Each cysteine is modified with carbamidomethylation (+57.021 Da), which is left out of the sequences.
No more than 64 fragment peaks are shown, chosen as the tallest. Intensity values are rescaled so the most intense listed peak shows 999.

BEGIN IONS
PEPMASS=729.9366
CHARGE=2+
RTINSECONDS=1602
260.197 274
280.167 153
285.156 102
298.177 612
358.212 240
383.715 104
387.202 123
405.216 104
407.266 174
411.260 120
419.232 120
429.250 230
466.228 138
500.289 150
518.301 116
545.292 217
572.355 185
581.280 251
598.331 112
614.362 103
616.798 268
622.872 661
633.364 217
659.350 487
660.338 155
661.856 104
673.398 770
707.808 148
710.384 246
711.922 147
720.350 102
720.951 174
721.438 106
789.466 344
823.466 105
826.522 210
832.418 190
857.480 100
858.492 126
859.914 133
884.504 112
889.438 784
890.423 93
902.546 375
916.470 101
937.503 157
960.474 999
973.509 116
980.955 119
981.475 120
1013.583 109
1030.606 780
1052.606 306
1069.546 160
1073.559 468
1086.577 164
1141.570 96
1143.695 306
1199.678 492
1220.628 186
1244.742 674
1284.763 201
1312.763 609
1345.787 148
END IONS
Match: ITTIQIRPEFIK (99%)
Chemical formula: C68H115N17O18; Theoretical neutral mass: 1457.8606 Da; Precursor mass error: -1.3 ppm; Explained intensity: 49%; Bond coverage: 10 of 11; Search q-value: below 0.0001; Species: Myxococcus xanthus
Annotated peaks:
- y8, 1030.606
- y11²⁺, 673.398
- y10, 1244.742
- y10²⁺, 622.872
- b3-H2O, 298.177
- b11, 1312.763
- b10, 1199.678
- y7, 902.546
- y6, 789.466
- b9, 1052.606
- y9, 1143.695
- y2, 260.197
- y5, 633.364
- b7, 826.522
- a11, 1284.763
- y9²⁺, 572.355
- y3, 407.266
- y11, 1345.787
- b4-H2O, 411.260
- y4-H2O, 518.301
- y8-NH3, 1013.583
- precursor-NH3²⁺, 721.438
- y10-NH3²⁺, 614.362
Likely co-fragmented peptide: AAPFIAGTAALEDGR [z=2] - b4 387.202, b5 500.289, y8 832.418, y9 889.438, y10 960.474, y11 1073.559, y12 1220.628

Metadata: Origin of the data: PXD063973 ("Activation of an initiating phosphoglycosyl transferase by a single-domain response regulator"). Source organism: Myxococcus xanthus DK 1622. Sample details: strain: DK1622 background; material: cells. Proteins were subjected to digestion with trypsin. Data were collected with HCD fragmentation on Orbitrap Exploris 480.